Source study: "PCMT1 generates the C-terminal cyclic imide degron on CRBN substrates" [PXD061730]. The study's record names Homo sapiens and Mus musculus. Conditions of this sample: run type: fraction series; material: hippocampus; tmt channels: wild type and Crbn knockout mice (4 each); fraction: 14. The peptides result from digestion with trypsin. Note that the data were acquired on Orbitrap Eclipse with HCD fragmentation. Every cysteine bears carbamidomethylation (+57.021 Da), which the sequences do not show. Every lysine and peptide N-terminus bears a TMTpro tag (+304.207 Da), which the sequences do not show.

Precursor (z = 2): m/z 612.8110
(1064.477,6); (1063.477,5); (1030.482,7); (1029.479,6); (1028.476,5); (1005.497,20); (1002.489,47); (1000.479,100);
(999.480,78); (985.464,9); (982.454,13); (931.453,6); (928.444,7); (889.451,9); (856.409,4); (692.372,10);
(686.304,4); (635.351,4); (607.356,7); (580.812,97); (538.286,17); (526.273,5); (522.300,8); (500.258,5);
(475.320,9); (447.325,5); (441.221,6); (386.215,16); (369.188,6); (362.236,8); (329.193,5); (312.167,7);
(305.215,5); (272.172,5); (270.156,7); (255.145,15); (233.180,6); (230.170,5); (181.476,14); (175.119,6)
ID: GLCGM[Oxidation]GGPR (firm, 99%)
Elemental formula: C43[13C]7H86N14[15N]2O15S2 | Intensity explained: 37% | Bond coverage: 8 of 8 | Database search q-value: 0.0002 | Neutral mass: 1223.607 Da
Explained peaks:
- 175.12: y1+
- 255.15: y2-NH3+
- 272.17: y2+
- 305.22: intact tag
- 312.17: y3-NH3+
- 329.19: y3+
- 362.24: b1+
- 369.19: y4-NH3+
- 386.22: y4+
- 447.33: a2+
- 475.32: b2+
- 526.27: y6-CH4SO+
- 580.81: precursor-CH4SO++
- 607.36: a3+
- 635.35: b3+
- 686.30: y7-CH4SO+
- 692.37: b4+
- 889.45: b7-CH4SO+